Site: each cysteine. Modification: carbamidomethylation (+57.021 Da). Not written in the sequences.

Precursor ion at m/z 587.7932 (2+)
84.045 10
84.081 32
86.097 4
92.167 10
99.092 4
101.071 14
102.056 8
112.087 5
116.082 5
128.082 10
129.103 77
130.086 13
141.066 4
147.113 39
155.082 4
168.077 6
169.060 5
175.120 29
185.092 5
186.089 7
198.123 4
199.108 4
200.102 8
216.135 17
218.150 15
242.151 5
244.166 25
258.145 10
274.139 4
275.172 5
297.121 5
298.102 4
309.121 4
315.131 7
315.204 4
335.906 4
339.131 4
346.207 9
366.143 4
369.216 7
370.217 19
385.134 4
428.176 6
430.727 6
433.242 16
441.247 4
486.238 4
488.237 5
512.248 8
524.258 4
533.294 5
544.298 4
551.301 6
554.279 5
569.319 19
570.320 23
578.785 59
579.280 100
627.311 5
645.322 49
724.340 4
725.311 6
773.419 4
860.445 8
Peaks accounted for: 147.11 (y1 +K), 218.15 (y2 +A), 346.21 (y3 +Q), 433.24 (y4 +S), 645.32 (y6 +PD), 773.42 (y7 +K), 860.45 (y8 +S), 430.73 (y8^2), 186.09 (b2 +QG), 315.13 (b3 +E), 627.31 (b6 +SKP), 129.10 (y1-18), 130.09 (y1-17), 486.24 (y9-18^2), 168.08 (b2-18), 169.06 (b2-17), 297.12 (b3-18), 298.10 (b3-17), 385.13 (b4-17), 512.25 (b5-18), 725.31 (b7-17), 101.07 (a1), 578.79 (prec-18^2), 579.28 (prec-17^2), 198.12 (int SK-18), 200.10 (int QA), 216.14 (int SK), 428.18 (int PDSQ), 84.05 (imm. E-18), 84.08 (imm. K-17), 102.06 (imm. E)
Sequences that fit:
1) QGESKPDSQAK - 99%
Modified residues: none | Monoisotopic mass: 1173.5626 Da | Intensity explained: 68% | Cleavages seen: 9 of 10 | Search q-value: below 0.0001 | Measured neutral mass: 1173.572 Da

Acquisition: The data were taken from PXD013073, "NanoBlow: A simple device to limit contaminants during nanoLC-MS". Sample species: Mus musculus. Conditions of this sample: material: brain tryptic digest; dose: 100 ng peptide injected. For digestion, trypsin was used. Peptides were fragmented with HCD and the spectra were recorded on Q Exactive.